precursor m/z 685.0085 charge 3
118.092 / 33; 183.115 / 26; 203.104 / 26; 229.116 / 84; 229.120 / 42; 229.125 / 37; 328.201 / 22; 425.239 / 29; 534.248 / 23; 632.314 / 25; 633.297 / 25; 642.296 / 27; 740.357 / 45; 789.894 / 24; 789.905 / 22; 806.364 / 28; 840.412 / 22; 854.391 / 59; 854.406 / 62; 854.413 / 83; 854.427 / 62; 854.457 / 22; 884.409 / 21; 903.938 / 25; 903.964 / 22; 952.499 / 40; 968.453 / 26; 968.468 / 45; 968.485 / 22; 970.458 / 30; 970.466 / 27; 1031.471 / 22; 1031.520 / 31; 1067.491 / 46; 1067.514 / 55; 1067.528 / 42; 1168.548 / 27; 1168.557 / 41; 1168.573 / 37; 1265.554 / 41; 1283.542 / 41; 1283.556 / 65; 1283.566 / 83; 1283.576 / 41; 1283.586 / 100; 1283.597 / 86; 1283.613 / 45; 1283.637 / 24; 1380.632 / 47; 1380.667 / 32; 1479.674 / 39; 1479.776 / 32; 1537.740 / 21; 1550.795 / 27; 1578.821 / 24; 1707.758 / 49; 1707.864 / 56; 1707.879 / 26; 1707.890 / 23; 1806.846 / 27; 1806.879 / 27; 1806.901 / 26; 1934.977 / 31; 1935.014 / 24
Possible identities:
1. DTPWLRDFHDPVVEVEV, 0.99
Mods: none; Chemical formula: C94H137N23O29; Precursor error: +4.1 ppm; Explained intensity: 26%; Backbone bonds with an ion: 10 of 16; Protein match: CMRF35-like molecule 8 (CD300A, Q9UGN4); Location: 106-122; Neutral mass: 2052.004 Da; Residues whose order the peaks leave open: D1-D7
Peak assignments: 854.413 = b14++, 1380.632 = b11+, 740.357 = b12++, 968.468 = b16++, 229.120 = y2-H2O+, 1283.576 = b10+, 1168.557 = b9+, 1265.554 = b10-H2O+, 1479.674 = b12+, 425.239 = internal-PVVE, 1806.879 = b15+, 642.296 = b10++, 633.297 = b10-H2O++, 903.938 = b15++, 789.894 = b13++, 1031.471 = b8+, 884.409 = b7+

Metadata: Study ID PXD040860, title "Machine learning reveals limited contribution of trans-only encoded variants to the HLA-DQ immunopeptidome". The sample under study is from Homo sapiens. HLA-DQ affinity purification with SPVL3 antibody from cell pellets, acid elution, offline C18 RP-HPLC fractionation at pH 2 (2-min fractions), with iRT peptides added; nanoLC C18 gradient, TripleTOF 5600, positive mode IDA with CID. No protease was used to prepare these peptides. Mass spectrometer used: TripleTOF 5600.